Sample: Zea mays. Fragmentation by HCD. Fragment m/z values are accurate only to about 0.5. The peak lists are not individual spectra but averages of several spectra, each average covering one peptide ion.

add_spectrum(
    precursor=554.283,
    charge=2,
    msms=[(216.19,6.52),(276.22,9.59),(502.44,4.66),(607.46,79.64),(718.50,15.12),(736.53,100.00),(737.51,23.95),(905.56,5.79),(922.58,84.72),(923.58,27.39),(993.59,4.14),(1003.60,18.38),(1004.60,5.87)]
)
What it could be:
1. NAWEFAITR (confident)
Chemical formula: C51H74N14O14
Monoisotopic mass: 1106.5509 Da
Residues whose order the peaks leave open: F5-I7, T8-R9
Ion assignments:
276.22 y2+
607.46 y5+
718.50 y6-H2O+
736.53 y6+
737.51 y6+ M+1
922.58 y7+
923.58 y7+ M+1
993.59 y8+